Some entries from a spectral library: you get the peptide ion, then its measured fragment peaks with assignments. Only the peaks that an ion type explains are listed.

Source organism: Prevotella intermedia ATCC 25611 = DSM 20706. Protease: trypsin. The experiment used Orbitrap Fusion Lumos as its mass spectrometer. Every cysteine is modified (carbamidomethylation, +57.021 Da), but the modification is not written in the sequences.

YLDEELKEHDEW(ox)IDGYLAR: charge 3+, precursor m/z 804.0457
110.071[108] immonium H
136.075[999] immonium Y
175.118[157] y1
201.123[55] int. LD-28
229.118[60] int. LD
245.076[126] int. DE
249.159[679] a2
277.154[136] b2
374.119[183] int. DEE
392.181[97] b3
487.203[74] int. LDEE
496.253[107] y8-18^2
579.325[479] y5
694.351[411] y6
695.823[57] y11^2
807.435[225] y7
824.391[125] y13^2
880.933[90] y14^2
936.446[56] y15-18^2
945.451[64] y15^2
991.499[118] y8-18
1000.968[57] y16-18^2
1009.509[155] y8
1009.976[91] y16^2
1058.483[71] y17-18^2
1067.486[277] y17^2
1120.537[64] y9-18
1124.031[84] y18^2
1138.552[161] y9
1253.579[166] y10
1390.635[180] y11
1519.677[147] y12
Conf.: fairly high, 90%

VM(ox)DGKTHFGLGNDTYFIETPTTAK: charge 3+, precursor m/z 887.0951
110.071[243] immonium H
120.080[321] immonium F
129.102[794] y1-18
130.086[192] y1-17
136.076[487] immonium Y
147.113[370] y1
181.097[112] int. TP-18
183.113[120] b2-64
199.108[113] int. TP
218.150[128] y2
237.123[80] int. TY-28
247.111[172] b2
263.070[110] int. M(ox)D
265.118[109] int. TY
282.145[149] int. TPT-18
283.145[150] int. YF-28
300.156[109] int. TPT
311.139[131] int. YF
319.198[214] y3
362.138[150] b3
371.193[105] int. PTTA
491.251[91] int. FIET
499.287[138] y5-18
517.299[999] y5
618.347[483] y6
694.815[125] b13^2
729.374[169] y7-18
736.335[169] b14-18^2
745.343[101] b14^2
747.390[559] y7
785.369[81] b7
860.473[454] y8
1007.541[655] y9
1102.528[105] b10
1170.600[263] y10
1271.650[128] y11
Conf.: high, 99%